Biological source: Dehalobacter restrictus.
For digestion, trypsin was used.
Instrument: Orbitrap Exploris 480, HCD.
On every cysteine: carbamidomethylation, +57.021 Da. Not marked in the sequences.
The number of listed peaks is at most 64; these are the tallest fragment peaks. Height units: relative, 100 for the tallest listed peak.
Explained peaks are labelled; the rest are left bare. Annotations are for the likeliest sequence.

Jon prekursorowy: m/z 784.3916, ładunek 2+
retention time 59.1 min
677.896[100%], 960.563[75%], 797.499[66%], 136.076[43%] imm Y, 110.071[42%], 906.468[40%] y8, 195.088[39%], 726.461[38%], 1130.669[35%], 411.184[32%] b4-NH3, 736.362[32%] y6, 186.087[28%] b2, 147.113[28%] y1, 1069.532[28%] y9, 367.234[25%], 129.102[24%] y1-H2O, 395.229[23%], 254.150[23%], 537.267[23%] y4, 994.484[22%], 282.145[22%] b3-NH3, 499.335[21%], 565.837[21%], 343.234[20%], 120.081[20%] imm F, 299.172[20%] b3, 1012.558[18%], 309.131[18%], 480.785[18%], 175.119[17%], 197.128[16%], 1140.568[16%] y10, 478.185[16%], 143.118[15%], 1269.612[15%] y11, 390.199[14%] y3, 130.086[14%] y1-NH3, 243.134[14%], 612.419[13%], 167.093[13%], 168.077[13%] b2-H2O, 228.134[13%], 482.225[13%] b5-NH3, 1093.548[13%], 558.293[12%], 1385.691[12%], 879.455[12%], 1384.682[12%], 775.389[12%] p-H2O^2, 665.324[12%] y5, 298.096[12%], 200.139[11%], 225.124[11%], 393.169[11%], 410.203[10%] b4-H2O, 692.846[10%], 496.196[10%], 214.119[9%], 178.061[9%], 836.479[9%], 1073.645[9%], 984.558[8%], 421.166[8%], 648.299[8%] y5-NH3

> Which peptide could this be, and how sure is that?
QGIEAYGIAQFNEK
Match probability: 0.99
Further peaks fit a co-eluting peptide: GHNVNIIDTPGHVDFTVEVER (3+), giving 175.119 -> y1; 195.088 -> b2; 309.131 -> b3; 879.455 -> y7; 994.484 -> y8; 1093.548 -> y9; 1384.682 -> y12